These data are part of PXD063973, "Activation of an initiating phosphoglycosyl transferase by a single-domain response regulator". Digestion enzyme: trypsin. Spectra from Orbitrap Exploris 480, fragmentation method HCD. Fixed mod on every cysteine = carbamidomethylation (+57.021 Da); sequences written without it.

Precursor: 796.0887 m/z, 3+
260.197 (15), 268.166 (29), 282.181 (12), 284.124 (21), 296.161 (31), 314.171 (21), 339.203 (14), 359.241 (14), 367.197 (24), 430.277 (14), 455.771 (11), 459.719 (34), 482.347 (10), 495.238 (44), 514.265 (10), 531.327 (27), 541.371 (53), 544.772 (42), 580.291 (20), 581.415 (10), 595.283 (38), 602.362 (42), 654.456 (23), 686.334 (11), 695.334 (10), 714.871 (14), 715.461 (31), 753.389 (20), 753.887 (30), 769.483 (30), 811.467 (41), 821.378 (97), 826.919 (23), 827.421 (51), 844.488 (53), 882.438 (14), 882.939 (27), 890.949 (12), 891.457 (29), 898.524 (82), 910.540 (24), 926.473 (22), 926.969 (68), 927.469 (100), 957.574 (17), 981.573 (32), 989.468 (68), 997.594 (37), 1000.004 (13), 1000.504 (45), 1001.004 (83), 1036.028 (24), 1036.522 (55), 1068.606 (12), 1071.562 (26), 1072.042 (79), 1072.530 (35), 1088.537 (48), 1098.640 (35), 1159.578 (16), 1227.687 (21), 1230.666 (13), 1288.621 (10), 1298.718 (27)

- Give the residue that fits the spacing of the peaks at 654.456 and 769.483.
  A gap of 115.027 fits aspartate (D), residue mass 115.027.

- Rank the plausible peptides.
  HLQTDPEPAVAETVEDLPALIK
Match confidence: very high
Also possible: none in contention

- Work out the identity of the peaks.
  - 260.197: y2
- 268.166: int PAV
- 282.181: int LPA
- 339.203: int PAVA
- 459.719: b8²⁺
- 495.238: b9²⁺
- 541.371: y5
- 544.772: b10²⁺
- 580.291: b11²⁺
- 595.283: b5
- 654.456: y6
- 686.334: b13-H2O²⁺
- 695.334: b13²⁺
- 769.483: y7
- 821.378: b7
- 898.524: y8
- 989.468: b9
- 997.594: y9
- 1088.537: b10
- 1098.640: y10
- 1159.578: b11
- 1227.687: y11
- 1288.621: b12
- 1298.718: y12
Likely interfering peptide: RVLIVDDVASSGDTLELATALAR/3 at m/z 795.77, with y3 359.241, y4 430.277, b4 482.347, y5 531.327, b5 581.415, y6 602.362, b7 811.467, y8 844.488, b8 910.540, y9 957.574, b9 981.573, b10 1068.606, y12 1230.666